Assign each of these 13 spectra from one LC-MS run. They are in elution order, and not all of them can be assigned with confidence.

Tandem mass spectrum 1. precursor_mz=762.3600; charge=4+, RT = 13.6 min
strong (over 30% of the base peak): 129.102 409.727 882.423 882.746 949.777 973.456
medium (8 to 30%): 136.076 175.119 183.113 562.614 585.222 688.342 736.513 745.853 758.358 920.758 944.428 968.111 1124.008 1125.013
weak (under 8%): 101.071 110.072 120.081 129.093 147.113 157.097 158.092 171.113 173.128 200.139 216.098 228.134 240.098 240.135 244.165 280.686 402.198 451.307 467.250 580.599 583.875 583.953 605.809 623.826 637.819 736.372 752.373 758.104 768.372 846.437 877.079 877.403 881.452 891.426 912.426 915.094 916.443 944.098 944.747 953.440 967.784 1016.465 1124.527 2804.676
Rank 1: KASN[+0.9840]GNARPETVTNDDEEALDEETKRR [85%]; else other [15%]
Species: Homo sapiens
Annotation: 949.777 = y25^3, 409.727 = y6^2, 882.423 = y23^3, 973.456 = y26^3, 175.119 = y1, 688.342 = y11^2, 758.358 = precursor-NH3^4 iso1, 745.853 = y12^2, 920.758 = y24^3, 183.113 = b2-NH3, 1124.008 = y19^2, 758.104 = precursor-NH3^4, 402.198 = b4, 623.826 = y10^2, 200.139 = b2, 916.443 = y7-NH3, 280.686 = y4^2, 158.092 = y1-NH3, 467.250 = y7^2

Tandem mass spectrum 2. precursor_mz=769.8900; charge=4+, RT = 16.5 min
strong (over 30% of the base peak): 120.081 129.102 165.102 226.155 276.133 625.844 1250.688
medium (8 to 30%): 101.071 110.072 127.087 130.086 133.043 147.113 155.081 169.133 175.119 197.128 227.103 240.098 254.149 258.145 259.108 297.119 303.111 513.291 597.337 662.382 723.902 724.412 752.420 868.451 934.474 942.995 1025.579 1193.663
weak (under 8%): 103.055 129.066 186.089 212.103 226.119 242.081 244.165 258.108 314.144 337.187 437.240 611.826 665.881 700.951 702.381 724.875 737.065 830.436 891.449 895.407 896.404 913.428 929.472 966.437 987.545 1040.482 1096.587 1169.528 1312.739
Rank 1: FQQGQQGRQEQQEGPVGPAPSRPALQEK as its M+1 isotope [85%]; else other [15%]
Species: Homo sapiens
Annotation: 120.081 = immonium F, 129.102 = y1-H2O, 276.133 = b2, 625.844 = y12^2, 1250.688 = y12, 1025.579 = y9, 1193.663 = y11, 169.133 = internal PV-CO, 259.108 = b2-NH3, 240.098 = internal QE-H2O, 101.071 = immonium Q, 155.081 = internal GP, 752.420 = y15^2, 147.113 = y1, 197.128 = internal PV, 597.337 = y11^2, 513.291 = y9^2, 258.145 = y2-H2O, 127.087 = internal GP-CO, 723.902 = y14^2, 130.086 = y1-NH3, 254.149 = internal GPV, 186.089 = internal QG, 891.449 = b25^3, 258.108 = internal QE, 226.119 = internal GPA, 314.144 = internal QQG, 913.428 = b16^2

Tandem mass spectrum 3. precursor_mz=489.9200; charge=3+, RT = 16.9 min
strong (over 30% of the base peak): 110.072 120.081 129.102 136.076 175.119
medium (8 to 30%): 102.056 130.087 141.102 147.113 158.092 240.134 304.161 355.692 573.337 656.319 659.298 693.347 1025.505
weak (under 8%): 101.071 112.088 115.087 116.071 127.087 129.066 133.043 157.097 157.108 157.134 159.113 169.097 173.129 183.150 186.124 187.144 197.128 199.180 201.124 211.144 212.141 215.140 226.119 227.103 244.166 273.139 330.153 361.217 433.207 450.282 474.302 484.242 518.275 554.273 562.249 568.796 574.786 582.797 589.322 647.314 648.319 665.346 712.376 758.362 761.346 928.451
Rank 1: RYSFRVPEEER [90%]
Species: Homo sapiens
Annotation: 175.119 = y1, 136.076 = immonium Y, 120.081 = immonium F, 659.298 = y5, 355.692 = b5^2, 304.161 = y2, 656.319 = y10^2, 102.056 = immonium E, 158.092 = y1-NH3, 693.347 = b5-NH3, 112.088 = immonium R-NH3, 518.275 = b8^2, 554.273 = b4, 484.242 = precursor-NH3^3, 647.314 = b10^2, 330.153 = y5^2, 758.362 = y6, 157.108 = y1-H2O, 433.207 = y3, 574.786 = y9^2, 582.797 = b9^2, 562.249 = y4

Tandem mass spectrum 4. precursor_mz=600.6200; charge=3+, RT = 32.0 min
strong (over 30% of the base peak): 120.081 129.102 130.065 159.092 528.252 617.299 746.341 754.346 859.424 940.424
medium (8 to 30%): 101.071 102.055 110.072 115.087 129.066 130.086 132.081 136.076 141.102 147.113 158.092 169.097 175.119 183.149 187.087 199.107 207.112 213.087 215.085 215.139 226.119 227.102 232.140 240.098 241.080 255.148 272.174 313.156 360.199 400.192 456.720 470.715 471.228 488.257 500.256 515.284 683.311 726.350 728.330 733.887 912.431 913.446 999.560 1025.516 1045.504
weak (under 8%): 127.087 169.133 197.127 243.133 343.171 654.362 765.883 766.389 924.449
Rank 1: AGDRQPEWLEEQQGR as its M+1 isotope [90%]
Species: Homo sapiens
Annotation: 159.092 = immonium W, 746.341 = y6, 754.346 = b7, 617.299 = y5, 859.424 = y7, 940.424 = b8, 528.252 = b5, 175.119 = y1, 488.257 = y4, 726.350 = a7, 232.140 = y2, 912.431 = a8, 400.192 = b4, 1045.504 = y8, 728.330 = y6-H2O, 470.715 = b8^2, 101.071 = a2, 227.102 = internal PE, 471.228 = y4-NH3, 360.199 = y3, 158.092 = y1-NH3, 129.066 = b2, 199.107 = internal PE-CO, 102.055 = immonium E, 215.139 = internal LE-CO, 313.156 = b6^2, 226.119 = internal QP, 500.256 = a5, 243.133 = internal LE, 343.171 = y3-NH3

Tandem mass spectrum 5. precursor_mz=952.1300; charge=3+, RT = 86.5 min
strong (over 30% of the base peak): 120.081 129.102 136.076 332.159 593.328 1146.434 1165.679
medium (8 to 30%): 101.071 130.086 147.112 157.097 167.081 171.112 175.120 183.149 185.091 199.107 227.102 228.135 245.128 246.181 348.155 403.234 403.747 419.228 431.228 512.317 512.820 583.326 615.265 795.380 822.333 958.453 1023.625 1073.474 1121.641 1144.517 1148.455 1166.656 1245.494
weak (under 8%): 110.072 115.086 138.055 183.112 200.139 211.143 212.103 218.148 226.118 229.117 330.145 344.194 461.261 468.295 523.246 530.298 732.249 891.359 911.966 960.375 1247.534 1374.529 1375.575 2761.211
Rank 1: TPLRDKLNINPEDGM[+15.9949]ADYSDPSYVK [90%]
Species: Homo sapiens
Annotation: 593.328 = y5, 136.076 = immonium Y, 129.102 = y1-H2O, 1165.679 = b10, 199.107 = b2, 147.112 = y1, 583.326 = b5, 795.380 = y7, 958.453 = y8, 348.155 = internal PSY, 1073.474 = y9, 130.086 = y1-NH3, 403.747 = b7-H2O^2, 171.112 = a2, 1144.517 = y10, 246.181 = y2, 330.145 = internal PSY-H2O, 468.295 = b4, 461.261 = b8-NH3^2

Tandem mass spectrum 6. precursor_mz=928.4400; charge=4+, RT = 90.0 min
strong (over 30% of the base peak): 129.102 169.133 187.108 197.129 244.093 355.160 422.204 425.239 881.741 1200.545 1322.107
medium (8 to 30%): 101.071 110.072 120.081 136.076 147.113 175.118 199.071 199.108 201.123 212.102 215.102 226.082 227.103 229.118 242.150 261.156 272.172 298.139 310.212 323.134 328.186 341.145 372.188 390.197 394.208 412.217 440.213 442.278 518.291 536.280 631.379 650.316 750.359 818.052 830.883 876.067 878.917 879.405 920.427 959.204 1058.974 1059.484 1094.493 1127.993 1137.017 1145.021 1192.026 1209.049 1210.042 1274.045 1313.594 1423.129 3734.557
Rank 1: ENPVLDVVSNPEQTAGEERGDGNSGFNEHLKENK as its M+1 isotope [70%]; else ENPVLDVVSN[+0.9840]PEQTAGEERGDGNSGFNEHLKENK [20%]
Either deamidation, or the instrument picked a heavier isotope.
Species: Homo sapiens
Annotation (best match): 129.102 = y1-H2O, 425.239 = internal PVLD, 244.093 = b2, 1322.107 = y24^2, 1200.545 = y22-NH3^2, 881.741 = y24^3, 422.204 = b4-H2O, 355.160 = internal PEQ, 120.081 = immonium F, 1059.484 = y19^2 iso1, 261.156 = y2, 518.291 = y4, 341.145 = b3, 1145.021 = y21^2, 323.134 = b3-H2O, 147.113 = y1, 226.082 = b2-H2O, 328.186 = internal VLD, 110.072 = immonium H, 1094.493 = y20^2, 1313.594 = y24-NH3^2, 1209.049 = y22^2, 440.213 = b4, 372.188 = y3-H2O, 310.212 = internal PVL, 536.280 = b5-NH3, 631.379 = y5, 650.316 = b6-H2O, 1058.974 = y19^2, 390.197 = y3, 750.359 = b7-NH3, 412.217 = a4, 101.071 = immonium Q

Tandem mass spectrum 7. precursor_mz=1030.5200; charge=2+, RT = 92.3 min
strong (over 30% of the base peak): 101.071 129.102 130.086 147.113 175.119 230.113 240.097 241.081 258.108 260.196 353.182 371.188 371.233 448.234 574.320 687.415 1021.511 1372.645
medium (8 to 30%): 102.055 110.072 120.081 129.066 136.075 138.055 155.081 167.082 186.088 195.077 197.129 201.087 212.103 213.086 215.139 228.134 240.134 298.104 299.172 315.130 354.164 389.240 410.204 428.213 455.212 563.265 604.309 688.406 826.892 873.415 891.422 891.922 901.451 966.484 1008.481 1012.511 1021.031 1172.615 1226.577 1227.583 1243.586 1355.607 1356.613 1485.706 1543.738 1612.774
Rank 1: QELTSQAERAEELGQELK as its M+1 isotope [90%]
Species: Homo sapiens
Annotation: 129.102 = y1-H2O, 1021.511 = precursor-NH3^2, 258.108 = b2, 147.113 = y1, 260.196 = y2, 130.086 = y1-NH3, 574.320 = y5, 101.071 = a1, 1372.645 = b12, 230.113 = a2, 371.233 = y3-H2O, 240.097 = b2-H2O, 371.188 = b3, 241.081 = b2-NH3, 687.415 = y6, 353.182 = b3-H2O, 186.088 = internal GQ, 455.212 = b4-NH3, 315.130 = internal GQE, 354.164 = b3-NH3, 891.922 = b16-NH3^2, 1021.031 = precursor-H2O^2, 102.055 = immonium E, 428.213 = internal ELGQ, 1243.586 = b11, 215.139 = internal LT, 1356.613 = b12-NH3 iso1, 1355.607 = b12-NH3, 299.172 = internal LGQ, 826.892 = b15-H2O^2, 389.240 = y3, 201.087 = internal AE, 901.451 = y16^2, 197.129 = internal LT-H2O, 1485.706 = b13, 1172.615 = y10, 891.422 = b16-H2O^2, 1227.583 = b11-NH3 iso1, 1226.577 = b11-NH3

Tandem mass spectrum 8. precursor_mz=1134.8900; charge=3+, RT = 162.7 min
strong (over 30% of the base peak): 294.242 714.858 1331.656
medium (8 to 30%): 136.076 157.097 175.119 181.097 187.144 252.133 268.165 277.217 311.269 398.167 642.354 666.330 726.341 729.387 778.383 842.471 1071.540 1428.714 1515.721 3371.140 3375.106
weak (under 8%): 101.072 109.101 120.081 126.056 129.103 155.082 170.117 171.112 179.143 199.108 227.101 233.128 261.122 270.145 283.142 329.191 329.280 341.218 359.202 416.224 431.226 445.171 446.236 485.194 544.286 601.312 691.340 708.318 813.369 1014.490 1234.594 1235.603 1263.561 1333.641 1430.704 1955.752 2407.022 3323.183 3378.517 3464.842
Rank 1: SSPGLYTSPGQDSLQPTAVSPPYGGDISPVSPSR as its M+1 isotope [90%]
Species: Homo sapiens
Annotation: 714.858 = y14^2, 1331.656 = y13, 1428.714 = y14, 1071.540 = y11, 136.076 = immonium Y, 729.387 = y7, 398.167 = internal PGQD, 642.354 = y6, 842.471 = y8, 666.330 = y13^2, 268.165 = internal PGL, 252.133 = internal PTA-H2O, 181.097 = internal PT-H2O, 175.119 = y1, 359.202 = y3, 1235.603 = y12 iso1, 233.128 = internal PY-CO, 270.145 = internal PTA, 1234.594 = y12, 431.226 = internal PGLY, 101.072 = immonium Q, 261.122 = internal PY, 446.236 = y4, 171.112 = internal GL, 485.194 = internal PGQDS, 199.108 = internal PT, 155.082 = internal PG

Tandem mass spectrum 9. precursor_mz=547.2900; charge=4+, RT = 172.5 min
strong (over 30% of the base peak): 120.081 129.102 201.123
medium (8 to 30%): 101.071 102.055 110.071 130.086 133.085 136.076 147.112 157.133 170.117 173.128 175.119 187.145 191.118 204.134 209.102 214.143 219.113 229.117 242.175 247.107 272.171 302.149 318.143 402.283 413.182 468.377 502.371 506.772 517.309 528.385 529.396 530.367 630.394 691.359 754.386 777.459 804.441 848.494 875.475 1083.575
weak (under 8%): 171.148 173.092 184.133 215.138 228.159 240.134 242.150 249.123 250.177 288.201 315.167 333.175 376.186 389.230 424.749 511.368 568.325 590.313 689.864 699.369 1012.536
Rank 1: VEFATLQ[+0.9840]EALAHALTEKEGK [85%]; else VEFATLQEALAHALTEKEGK as its M+1 isotope [15%]
Either deamidation, or the instrument picked a heavier isotope.
Species: Homo sapiens
Annotation (best match): 120.081 = immonium F, 201.123 = a2, 129.102 = y1-H2O, 229.117 = b2, 110.071 = immonium H, 204.134 = y2, 875.475 = y8, 102.055 = immonium E, 130.086 = y1-NH3, 147.112 = y1, 804.441 = y7, 754.386 = y14-H2O^2, 506.772 = y9^2, 1083.575 = y10, 691.359 = y6, 1012.536 = y9, 333.175 = y3, 315.167 = y3-H2O, 689.864 = y13-H2O^2, 590.313 = y5, 376.186 = b3

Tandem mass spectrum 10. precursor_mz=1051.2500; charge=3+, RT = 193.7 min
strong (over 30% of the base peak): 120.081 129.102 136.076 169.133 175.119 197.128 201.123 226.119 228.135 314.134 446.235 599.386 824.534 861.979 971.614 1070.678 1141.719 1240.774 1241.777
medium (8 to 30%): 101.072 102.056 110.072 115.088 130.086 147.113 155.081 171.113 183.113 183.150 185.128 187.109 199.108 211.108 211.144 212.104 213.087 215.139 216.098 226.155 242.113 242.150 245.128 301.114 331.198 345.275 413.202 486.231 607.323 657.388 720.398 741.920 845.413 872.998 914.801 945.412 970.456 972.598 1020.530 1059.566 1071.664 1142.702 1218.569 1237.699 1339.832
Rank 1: EGNKPVLFQGNTNPTDVVVAVFPKPLITR as its M+1 isotope [85%]; else other [15%]
Species: Homo sapiens
Annotation: 824.534 = y7, 120.081 = immonium F, 1141.719 = y10, 971.614 = y8, 175.119 = y1, 314.134 = internal PTD, 1070.678 = y9, 1241.777 = y11 iso1, 599.386 = y5, 1240.774 = y11, 1339.832 = y12, 607.323 = b6-H2O, 413.202 = internal PTDV, 720.398 = b7-H2O, 102.056 = a1, 101.072 = immonium Q, 301.114 = b3

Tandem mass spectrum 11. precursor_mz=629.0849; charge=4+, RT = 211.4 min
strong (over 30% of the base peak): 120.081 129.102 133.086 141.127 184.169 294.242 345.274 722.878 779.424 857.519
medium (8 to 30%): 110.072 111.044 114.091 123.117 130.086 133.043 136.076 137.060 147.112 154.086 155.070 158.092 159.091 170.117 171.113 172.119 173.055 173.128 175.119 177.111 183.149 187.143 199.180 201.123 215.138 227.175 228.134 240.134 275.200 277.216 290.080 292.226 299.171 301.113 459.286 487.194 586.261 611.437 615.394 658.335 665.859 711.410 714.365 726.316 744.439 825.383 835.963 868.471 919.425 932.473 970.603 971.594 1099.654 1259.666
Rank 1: N[+0.9840]GQWVGTVLLNAC[+57.0215]EIIERPSKK [99%]
Species: Homo sapiens
Annotation: 129.102 = y1-H2O, 722.878 = y12^2, 857.519 = y7, 779.424 = y13^2, 147.112 = y1, 970.603 = y8, 159.091 = immonium W, 825.383 = b8-H2O, 665.859 = y11^2, 1099.654 = y9, 130.086 = y1-NH3, 726.316 = b7-H2O, 487.194 = b4, 744.439 = y6, 301.113 = b3, 615.394 = y5, 586.261 = b5, 835.963 = y14^2, 133.043 = immonium C(cam), 714.365 = y12-NH3^2, 1259.666 = y10, 459.286 = y4, 299.171 = internal LNA, 173.055 = b2

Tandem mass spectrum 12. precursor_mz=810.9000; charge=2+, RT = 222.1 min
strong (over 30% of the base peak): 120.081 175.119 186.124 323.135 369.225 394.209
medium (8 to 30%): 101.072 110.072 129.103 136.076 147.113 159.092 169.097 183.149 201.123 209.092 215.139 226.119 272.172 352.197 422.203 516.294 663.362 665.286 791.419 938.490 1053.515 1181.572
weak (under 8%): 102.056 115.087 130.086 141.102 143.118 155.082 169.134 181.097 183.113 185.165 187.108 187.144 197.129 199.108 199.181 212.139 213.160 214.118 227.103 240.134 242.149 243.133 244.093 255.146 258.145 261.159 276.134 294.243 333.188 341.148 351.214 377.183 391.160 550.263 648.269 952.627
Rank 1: Q[+0.9840]PNVQDFQFFPPR [60%]; else QPNVQDFQFFPPR as its M+1 isotope [20%]; else QPN[+0.9840]VQDFQFFPPR [15%]
Annotation (best match): 369.225 = y3, 323.135 = b3-H2O, 120.081 = immonium F, 175.119 = y1, 186.124 = internal NV-CO, 422.203 = b4-H2O, 1053.515 = y8, 938.490 = y7, 1181.572 = y9, 516.294 = y4, 352.197 = y3-NH3, 663.362 = y5, 209.092 = b2-H2O, 272.172 = y2, 665.286 = b6-H2O, 101.072 = immonium Q, 791.419 = y6, 341.148 = b3, 102.056 = a1, 227.103 = b2, 550.263 = b5-H2O, 214.118 = internal NV, 391.160 = internal QDF, 351.214 = y3-H2O, 244.093 = internal QD, 199.108 = a2, 276.134 = internal FQ, 255.146 = y2-NH3

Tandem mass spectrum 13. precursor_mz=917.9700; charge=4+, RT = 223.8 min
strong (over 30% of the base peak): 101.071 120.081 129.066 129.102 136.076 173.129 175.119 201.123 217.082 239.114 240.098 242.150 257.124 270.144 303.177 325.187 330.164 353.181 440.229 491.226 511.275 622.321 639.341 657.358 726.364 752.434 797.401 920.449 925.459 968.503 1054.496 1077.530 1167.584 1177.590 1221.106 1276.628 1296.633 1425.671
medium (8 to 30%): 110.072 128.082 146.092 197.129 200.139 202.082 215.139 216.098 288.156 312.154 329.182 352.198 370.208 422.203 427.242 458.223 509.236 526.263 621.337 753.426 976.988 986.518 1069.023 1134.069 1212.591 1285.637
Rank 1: QQLSSLITDLQSSISNLSQAKEELEQASQAHGAR as its M+1 isotope [90%]
Species: Homo sapiens
Annotation: 353.181 = b3-NH3, 240.098 = b2-NH3, 726.364 = y7, 1077.530 = y20^2, 797.401 = y8, 201.123 = internal LS, 925.459 = y9, 1221.106 = y23^2, 270.144 = internal LSS-H2O, 101.071 = a1, 303.177 = y3, 1054.496 = y10, 968.503 = b9-H2O, 257.124 = b2, 175.119 = y1, 242.150 = internal QL, 129.066 = internal GA, 239.114 = b2-H2O, 511.275 = y5, 330.164 = internal ITD, 173.129 = internal LS-CO, 920.449 = y17^2, 657.358 = b6, 217.082 = internal TD, 752.434 = b7-H2O, 1296.633 = y12, 1167.584 = y11, 1177.590 = y22^2, 1425.671 = y13, 1276.628 = y24-NH3^2, 216.098 = internal QS, 312.154 = internal ITD-H2O, 370.208 = b3, 197.129 = internal IT-H2O, 110.072 = immonium H, 215.139 = internal IT, 986.518 = b9, 288.156 = internal LSS, 1212.591 = y23-NH3^2, 1134.069 = y21^2, 1069.023 = y20-NH3^2, 526.263 = b5-H2O, 976.988 = y18^2, 458.223 = internal TDLQ, 329.182 = internal QLS, 352.198 = b3-H2O, 202.082 = internal SN, 200.139 = internal AK

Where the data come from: The sample originates from Homo sapiens. Experimental condition: strain: primary human umbilical vein endothelial cells (HUVEC); material: cells; extract: nuclear protein fraction; treatment: untreated control; method: Q Exactive, data-dependent label-free. Digestion enzyme: trypsin. Fragment ions were generated by HCD.